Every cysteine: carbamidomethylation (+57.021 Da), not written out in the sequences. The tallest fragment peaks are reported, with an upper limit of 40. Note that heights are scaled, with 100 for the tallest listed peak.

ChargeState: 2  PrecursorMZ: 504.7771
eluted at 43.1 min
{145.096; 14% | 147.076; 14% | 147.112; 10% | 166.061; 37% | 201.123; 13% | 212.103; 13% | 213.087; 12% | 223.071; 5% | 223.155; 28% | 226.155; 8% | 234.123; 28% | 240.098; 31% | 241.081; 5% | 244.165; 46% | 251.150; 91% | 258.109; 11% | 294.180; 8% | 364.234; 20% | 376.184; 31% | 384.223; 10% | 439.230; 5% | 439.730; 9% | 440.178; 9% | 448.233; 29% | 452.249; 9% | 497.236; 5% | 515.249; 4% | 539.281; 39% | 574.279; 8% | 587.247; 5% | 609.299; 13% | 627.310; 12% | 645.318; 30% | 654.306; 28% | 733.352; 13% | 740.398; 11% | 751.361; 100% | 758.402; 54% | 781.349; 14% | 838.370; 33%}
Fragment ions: y1+ 147.11, y2+ 244.17, y6+ 574.28, y7+ 645.32, y8+ 758.40, y9++ 448.23, b2+ 251.15, b3+ 364.23, y2-H2O+ 226.16, y4-H2O+ 384.22, y7-H2O+ 627.31, y8-H2O+ 740.40, y9-H2O++ 439.23, a2+ 223.16
Suggested sequence: IHLAGDGTPK (confident, 99%)
PTMs: none
Elemental formula: C44H73N13O14
Theoretical neutral mass: 1007.5400 Da
Share of listed intensity explained: 42%
Bond coverage: 6 of 9
Taxon: Bdellovibrio bacteriovorus
Neutral mass: 1007.540 Da
Stretches of unproven order: G5-T8
Probably mixed in: EQPDSGTFK (2+, m/z 504.74): b2+ 258.11, y2+ 294.18, y4+ 452.25, y5+ 539.28, y6+ 654.31, y7+ 751.36

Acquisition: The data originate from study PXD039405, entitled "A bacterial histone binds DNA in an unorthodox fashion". Conditions of this sample: organism: Bdellovibrio bacteriovorus; material: cells; extract: whole cell extract; method: Q Exactive, HCD, 120 min gradient. Proteins were proteolysed with trypsin. Peptide fragmentation: HCD.